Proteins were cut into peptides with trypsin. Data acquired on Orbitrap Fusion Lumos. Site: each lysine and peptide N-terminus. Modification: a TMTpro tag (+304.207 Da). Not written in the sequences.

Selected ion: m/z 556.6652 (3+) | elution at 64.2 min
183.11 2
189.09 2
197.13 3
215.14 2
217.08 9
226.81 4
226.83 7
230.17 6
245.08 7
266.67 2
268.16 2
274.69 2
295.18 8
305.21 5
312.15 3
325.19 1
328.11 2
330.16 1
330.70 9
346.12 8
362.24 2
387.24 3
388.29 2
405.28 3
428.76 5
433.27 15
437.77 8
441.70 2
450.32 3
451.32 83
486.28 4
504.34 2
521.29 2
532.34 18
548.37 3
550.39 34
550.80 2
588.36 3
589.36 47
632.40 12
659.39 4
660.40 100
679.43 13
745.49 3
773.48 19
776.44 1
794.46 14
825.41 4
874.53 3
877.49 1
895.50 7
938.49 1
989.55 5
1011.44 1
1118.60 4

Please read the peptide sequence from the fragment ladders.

The precursor at m/z 556.6652 with charge 3+ has a neutral mass of 1666.974 Da.

y series (read from the C-terminus; start 19.018, water plus a proton):
y1 451.32: +432.30 = K(+304.21)
y2 550.39: +99.07 = V
y3 679.43: +129.04 = E
y4 794.46: +115.03 = D
y5 895.50: +101.04 = T
From: last y ion; to: whole peptide (MH+); difference: 772.48 = an unread stretch

Take a proton (1.007) as the start and read the b series from the N-terminus:
b1 362.24: +361.23 = G with the terminal +304.21
b2 433.27: +71.03 = A
b3 532.34: +99.07 = V
b4 589.36: +57.02 = G
b5 660.40: +71.04 = A
b6 773.48: +113.08 = L/I
b7 874.53: +101.05 = T
b8 989.55: +115.02 = D
b9 1118.60: +129.05 = E
From the last b ion up to MH+ less water: 531.37 = a gap that may be K(+304.21) + V (this step gives no order)

Sequence matched: GAVGALTDEVK (theoretical mass 1666.975 Da). Caveat: nothing in these steps tells L from I.

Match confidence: almost certain, 99%
Matched peaks:
189.09	internal TD-CO
197.13	internal LT-H2O
215.14	internal LT
217.08	internal TD
245.08	internal DE
305.21	intact tag
312.15	internal LTD-H2O
328.11	internal TDE-H2O
330.16	internal LTD
346.12	internal TDE
362.24	b_1
405.28	a_2
433.27	b_2
451.32	y_1
504.34	a_3
532.34	b_3
550.39	y_2
589.36	b_4
632.40	a_5
660.40	b_5
679.43	y_3
745.49	a_6
773.48	b_6
776.44	y_4-H2O
794.46	y_4
874.53	b_7
877.49	y_5-H2O
895.50	y_5
989.55	b_8
1118.60	b_9